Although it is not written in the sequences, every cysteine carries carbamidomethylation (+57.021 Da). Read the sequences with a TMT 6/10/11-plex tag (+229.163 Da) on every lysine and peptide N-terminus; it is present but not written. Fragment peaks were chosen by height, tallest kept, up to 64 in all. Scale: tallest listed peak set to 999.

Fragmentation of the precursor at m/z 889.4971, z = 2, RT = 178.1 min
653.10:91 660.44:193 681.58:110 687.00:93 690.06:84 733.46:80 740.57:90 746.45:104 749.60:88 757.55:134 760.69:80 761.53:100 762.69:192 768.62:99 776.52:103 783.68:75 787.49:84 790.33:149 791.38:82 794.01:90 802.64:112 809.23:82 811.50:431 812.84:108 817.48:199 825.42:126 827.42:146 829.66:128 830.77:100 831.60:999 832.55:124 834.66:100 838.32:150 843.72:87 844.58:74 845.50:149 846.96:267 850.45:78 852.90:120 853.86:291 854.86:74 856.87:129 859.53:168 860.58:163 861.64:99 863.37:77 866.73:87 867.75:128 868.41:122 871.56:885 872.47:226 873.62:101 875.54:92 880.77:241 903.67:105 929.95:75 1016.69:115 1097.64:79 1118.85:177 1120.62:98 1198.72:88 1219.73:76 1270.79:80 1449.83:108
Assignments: 762.69 is y4 | 1118.85 is y7 | 1449.83 is y10 | 660.44 is b4 | 903.67 is b6 | 1016.69 is b7 | 1198.72 is b9-H2O | 875.54 is y5 or a6 | 880.77 is precursor-H2O^2
Proposed peptides:
1. VSEDGWISLWK: 0.90
Theoretical neutral mass: 1776.9816 Da
Taxon: Mus musculus
Observed mass: 1776.980 Da
Stretches of unproven order: S2-D4, G5-W6, S8-K11

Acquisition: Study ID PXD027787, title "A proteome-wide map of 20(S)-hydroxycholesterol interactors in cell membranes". The origin of the sample is Mus musculus. Conditions of this sample: strain: NIH3T3; material: cell lysate; extract: biotinylated 20(S)-hydroxycholesterol probe pulldown; method: TMT10plex labelling, real-time search. Cleavage enzyme: trypsin. The method of fragmentation was CID. Expect fragment mass errors of up to 0.5 m/z.